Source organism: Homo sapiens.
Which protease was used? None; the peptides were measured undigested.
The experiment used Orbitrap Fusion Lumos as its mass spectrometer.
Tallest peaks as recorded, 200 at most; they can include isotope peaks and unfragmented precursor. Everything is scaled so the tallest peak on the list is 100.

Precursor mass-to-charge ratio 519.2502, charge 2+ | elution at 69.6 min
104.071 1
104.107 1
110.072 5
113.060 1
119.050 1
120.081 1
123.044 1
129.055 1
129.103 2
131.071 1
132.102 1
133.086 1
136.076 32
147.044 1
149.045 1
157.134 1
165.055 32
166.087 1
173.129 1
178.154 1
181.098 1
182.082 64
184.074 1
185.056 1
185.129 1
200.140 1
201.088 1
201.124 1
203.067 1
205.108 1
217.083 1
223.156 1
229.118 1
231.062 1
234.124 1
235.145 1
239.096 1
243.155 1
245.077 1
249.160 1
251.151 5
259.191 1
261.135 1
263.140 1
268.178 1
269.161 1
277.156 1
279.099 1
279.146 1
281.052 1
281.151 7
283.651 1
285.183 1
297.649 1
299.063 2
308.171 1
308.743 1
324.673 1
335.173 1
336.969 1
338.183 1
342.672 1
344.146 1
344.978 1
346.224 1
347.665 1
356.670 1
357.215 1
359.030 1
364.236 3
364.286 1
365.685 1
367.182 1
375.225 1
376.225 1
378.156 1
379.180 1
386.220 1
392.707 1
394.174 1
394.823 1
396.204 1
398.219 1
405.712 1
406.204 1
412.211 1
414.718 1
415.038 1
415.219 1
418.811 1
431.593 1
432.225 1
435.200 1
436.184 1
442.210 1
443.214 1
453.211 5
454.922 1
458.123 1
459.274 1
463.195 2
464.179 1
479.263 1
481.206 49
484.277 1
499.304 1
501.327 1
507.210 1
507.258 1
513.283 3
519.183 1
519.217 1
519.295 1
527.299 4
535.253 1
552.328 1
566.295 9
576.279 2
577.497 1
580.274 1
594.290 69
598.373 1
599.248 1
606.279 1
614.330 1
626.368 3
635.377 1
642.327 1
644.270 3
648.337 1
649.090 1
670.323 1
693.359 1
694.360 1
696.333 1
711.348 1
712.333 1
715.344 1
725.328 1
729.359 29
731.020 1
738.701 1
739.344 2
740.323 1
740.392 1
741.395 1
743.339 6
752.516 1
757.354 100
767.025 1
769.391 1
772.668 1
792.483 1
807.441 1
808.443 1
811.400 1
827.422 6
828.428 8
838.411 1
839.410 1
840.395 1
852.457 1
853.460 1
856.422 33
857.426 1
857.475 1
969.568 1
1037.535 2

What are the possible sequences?
DDIHIYVY
Confidence in the match: secure
Competing matches: none found

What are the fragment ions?
H immonium (110.07), Y immonium (136.08), y1 (182.08), internal DI-CO (201.12), a2 (203.07), internal IH-CO (223.16), internal DI (229.12), b2 (231.06), internal IY-CO (249.16), internal IH (251.15), y2-H2O (263.14), internal IY (277.16), y2 (281.15), b5++ (297.65), b3 (344.15), internal IHI (364.24), internal IYV (376.23), b6++ (379.18), a4 (453.21), b4-H2O (463.20), internal DIHI (479.26), b4 (481.21), internal HIYV (513.28), internal IHIY (527.30), a5 (566.30), b5-H2O (576.28), b5 (594.29), a6 (729.36), b6-H2O (739.34), b6 (757.35), y6 (807.44), y6 M+1 (808.44), a7 (828.43), b7-H2O (838.41), b7-H2O M+1 (839.41), b7 (856.42), b7 M+1 (857.43)

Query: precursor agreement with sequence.
Referenced to the computed m/z of 519.2506, the error is -0.7 ppm.

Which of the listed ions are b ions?
b2, b3, b4, b5, b6 and b7.

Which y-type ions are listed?
y1, y2 and y6.